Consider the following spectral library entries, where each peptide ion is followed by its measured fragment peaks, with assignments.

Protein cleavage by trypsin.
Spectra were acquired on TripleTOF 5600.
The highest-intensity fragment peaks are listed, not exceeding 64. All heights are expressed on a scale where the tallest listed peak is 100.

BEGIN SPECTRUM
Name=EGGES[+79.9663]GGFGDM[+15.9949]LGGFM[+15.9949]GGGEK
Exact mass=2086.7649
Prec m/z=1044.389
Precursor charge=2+
peak_mz	intensity	Ion
126.055	1
138.055	1
267.064	2
382.222	1
400.228	1
418.244	17
447.215	4	y5
538.192	3
556.194	2	b7-H3PO4
557.190	1
594.245	2	y6
658.257	1
685.247	2
686.265	2
703.240	2
760.279	1	b9-H3PO4
783.218	2
791.364	2	y9-CH4SO
798.335	2	y8
799.373	1
855.363	10	y9
857.291	2
873.849	1	y18-H3PO4 2+
961.317	2
968.455	4	y10
973.289	2	b10
1012.390	3	precursor-CH4SO 2+
1035.898	1
1041.034	2
1116.450	2
1117.438	1
1155.007	3
1174.417	1
1223.552	2
1230.515	2	y12
1287.547	5	y13
1288.534	1
1290.435	1	b13
1357.483	1
1491.638	2	y15
1492.615	1
1971.776	2
1989.800	8
2069.783	2
2087.768	100	precursor
2310.019	2
END SPECTRUM
How sure: secure, 99%

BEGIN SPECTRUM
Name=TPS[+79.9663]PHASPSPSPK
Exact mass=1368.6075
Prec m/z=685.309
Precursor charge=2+
peak_mz	intensity	Ion
110.072	2	imm(H)
129.101	2	y1-H2O
147.114	2	y1
198.112	2
199.106	2	b2
200.122	3
226.153	5	y2-H2O
235.118	5
244.165	14	y2
268.130	3	b3-H3PO4
286.131	2
304.139	16
341.182	3	y7-H2O 2+
347.847	3
351.011	3
375.178	6
402.775	2
410.240	3	y4-H2O
428.250	5	y4
445.826	2
462.212	6
587.289	3
612.331	8	y6
646.299	4
676.808	1	precursor-NH3 2+
699.367	9	y7
740.377	2
743.346	3
752.396	2	y8-H2O
758.281	2	b7
761.366	3
770.403	13	y8
784.371	1
802.377	1
812.368	4
830.383	3
844.379	1	b9-H3PO4
844.428	1
907.459	4	y9
907.468	3
924.362	2	b9-H2O
942.406	1
986.495	1	y10-H2O
1004.519	19	y10
1010.459	1
1028.486	2	b11-H3PO4
1056.526	1
1073.529	2
1073.537	15	y11-H3PO4
1108.404	1
1108.477	2
1109.451	1
1126.458	1	b11
1171.517	7	y11
1271.637	22
1351.602	4
1369.614	100	precursor
END SPECTRUM
How sure: secure, 99%